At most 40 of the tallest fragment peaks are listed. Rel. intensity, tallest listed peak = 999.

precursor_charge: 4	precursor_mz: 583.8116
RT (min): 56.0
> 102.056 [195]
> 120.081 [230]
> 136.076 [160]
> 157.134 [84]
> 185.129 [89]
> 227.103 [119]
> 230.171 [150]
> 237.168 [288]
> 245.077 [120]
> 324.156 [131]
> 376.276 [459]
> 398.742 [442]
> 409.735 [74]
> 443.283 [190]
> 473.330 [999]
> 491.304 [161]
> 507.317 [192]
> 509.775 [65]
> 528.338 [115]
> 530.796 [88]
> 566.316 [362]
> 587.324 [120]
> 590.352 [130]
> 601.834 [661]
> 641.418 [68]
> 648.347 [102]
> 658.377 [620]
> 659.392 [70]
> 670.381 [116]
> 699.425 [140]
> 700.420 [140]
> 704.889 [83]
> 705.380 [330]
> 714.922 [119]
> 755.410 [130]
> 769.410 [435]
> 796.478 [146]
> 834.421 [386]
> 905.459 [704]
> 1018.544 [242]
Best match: [TMT6plex]-LEDLSESIVNDFAYMK[TMT6plex]
Match probability: 90%
Calculated mass: 2331.2074 Da; Precursor mass error: +4.2 ppm; Explained intensity: 17%; Bonds covered: 4 of 15; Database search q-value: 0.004; Protein match: Transmembrane emp24 domain-containing protein 10 (Tmed10, Q63584); Organism: Rattus norvegicus; Measured neutral mass: 2331.217 Da; Order taken from the database: L1-D3, L4-A13
Peaks accounted for: {"y(1)": 376.276, "y(2)": 507.317, "y(3)": 670.381, "b(3)": 587.324, "imm E": 102.056, "imm F": 120.081, "imm Y": 136.076, "intact tag": 230.171}

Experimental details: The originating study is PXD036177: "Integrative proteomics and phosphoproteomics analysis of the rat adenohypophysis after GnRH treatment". Origin (species): Rattus norvegicus. Sample details: material: adenohypophysis; multiplexed conditions: negative control and GnRH (gonadorelin) treated. Protease: trypsin. Mass spectrometer Q Exactive HF, fragmentation HCD.